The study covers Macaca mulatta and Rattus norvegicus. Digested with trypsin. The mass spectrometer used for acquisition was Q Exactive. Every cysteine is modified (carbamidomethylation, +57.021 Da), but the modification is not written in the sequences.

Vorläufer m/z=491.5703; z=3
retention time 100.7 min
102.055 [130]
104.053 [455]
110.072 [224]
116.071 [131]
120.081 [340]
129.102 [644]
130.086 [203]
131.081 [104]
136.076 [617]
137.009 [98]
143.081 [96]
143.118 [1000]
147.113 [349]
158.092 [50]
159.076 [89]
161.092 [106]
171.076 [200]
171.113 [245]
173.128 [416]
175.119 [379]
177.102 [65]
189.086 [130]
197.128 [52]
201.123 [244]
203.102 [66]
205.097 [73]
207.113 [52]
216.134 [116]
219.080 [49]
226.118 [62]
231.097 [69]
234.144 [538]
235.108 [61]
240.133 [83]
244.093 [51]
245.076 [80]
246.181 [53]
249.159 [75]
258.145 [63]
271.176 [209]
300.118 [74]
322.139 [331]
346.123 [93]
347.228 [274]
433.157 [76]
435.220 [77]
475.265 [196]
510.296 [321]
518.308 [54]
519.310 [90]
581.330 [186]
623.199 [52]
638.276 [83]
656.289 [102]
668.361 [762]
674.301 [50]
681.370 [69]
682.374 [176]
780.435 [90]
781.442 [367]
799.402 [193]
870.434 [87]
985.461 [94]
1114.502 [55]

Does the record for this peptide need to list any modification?
Modifications to report: none.

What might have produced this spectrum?
GLSTEDAMSAYISK
Match confidence: confident, 99%

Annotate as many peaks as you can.
102.055 imm E; 104.053 imm M; 129.102 y1-H2O; 130.086 y1-NH3; 131.081 int. SA-CO; 136.076 imm Y; 143.118 a2; 147.113 y1; 159.076 int. SA; 161.092 int. ST-CO; 171.076 int. ST-H2O; 171.113 b2; 173.128 int. LS-CO; 189.086 int. ST; 201.123 int. LS; 203.102 int. TE-CO; 207.113 int. AY-CO; 216.134 y2-H2O; 219.080 int. MS; 231.097 int. TE; 234.144 y2; 235.108 int. AY; 240.133 b3-H2O; 245.076 int. ED; 258.145 b3; 322.139 int. SAY; 346.123 int. TED; 347.228 y3; 433.157 int. STED; 510.296 y4; 581.330 y5; 656.289 b7-H2O; 668.361 y6; 674.301 b7; 799.402 y7; 870.434 y8; 985.461 y9; 1114.502 y10

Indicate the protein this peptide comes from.
Acyl-CoA-binding domain-containing protein 7 (ACBD7, A0A1D5QHH2, Macaca mulatta), residues 65 to 78 (other genes whose proteins hold it: 1).

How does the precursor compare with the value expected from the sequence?
+1.8 ppm, based on a calculated m/z of 491.5694.

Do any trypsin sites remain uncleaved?
No, none.

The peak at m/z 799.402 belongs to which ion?
m/z 799.402 is identified as y7, representing the last 7 residues (MSAYISK), charge 1+.